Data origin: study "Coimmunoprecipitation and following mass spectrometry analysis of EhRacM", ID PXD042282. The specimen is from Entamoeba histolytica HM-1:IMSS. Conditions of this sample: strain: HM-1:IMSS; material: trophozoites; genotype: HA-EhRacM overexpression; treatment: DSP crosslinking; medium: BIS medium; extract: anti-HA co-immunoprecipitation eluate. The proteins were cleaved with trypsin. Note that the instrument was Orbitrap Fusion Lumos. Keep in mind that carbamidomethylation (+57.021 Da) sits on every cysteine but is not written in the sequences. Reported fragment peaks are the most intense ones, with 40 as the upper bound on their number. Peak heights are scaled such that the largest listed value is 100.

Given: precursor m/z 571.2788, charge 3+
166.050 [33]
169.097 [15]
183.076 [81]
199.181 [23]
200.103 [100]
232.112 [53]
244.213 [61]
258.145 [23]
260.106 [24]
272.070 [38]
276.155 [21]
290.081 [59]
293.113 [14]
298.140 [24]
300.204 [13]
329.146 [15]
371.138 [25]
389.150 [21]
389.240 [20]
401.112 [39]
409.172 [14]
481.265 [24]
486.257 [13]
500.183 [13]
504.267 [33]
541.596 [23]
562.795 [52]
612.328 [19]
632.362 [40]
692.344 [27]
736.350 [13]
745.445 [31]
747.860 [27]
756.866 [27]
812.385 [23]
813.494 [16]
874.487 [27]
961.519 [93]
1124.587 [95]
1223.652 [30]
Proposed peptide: AQECVYSEIKDIEK
Reliability: confident
PTMs: only the fixed ones; Molecular formula: C73H118N18O27S; Calculated mass: 1710.8135 Da; Error: +0.7 ppm; Cleavages seen: 11 of 13; Protein's organism: Entamoeba histolytica; Stretches of unproven order: A1-Q2, E13-K14
Assigned peaks: 276.155 is y2 | 389.240 is y3 | 504.267 is y4 | 632.362 is y5 | 745.445 is y6 | 874.487 is y7 | 961.519 is y8 | 481.265 is y8^2+ | 1124.587 is y9 | 562.795 is y9^2+ | 1223.652 is y10 | 612.328 is y10^2+ | 692.344 is y11^2+ | 756.866 is y12^2+ | 200.103 is b2 | 329.146 is b3 | 258.145 is y2-H2O | 486.257 is y4-H2O | 747.860 is y12-H2O^2+ | 812.385 is y13-NH3^2+ | 183.076 is b2-NH3 | 232.112 is int(CV-CO) | 260.106 is int(CV) | 272.070 is int(EC-H2O) | 290.081 is int(EC) | 371.138 is int(ECV-H2O) | 389.150 is int(ECV)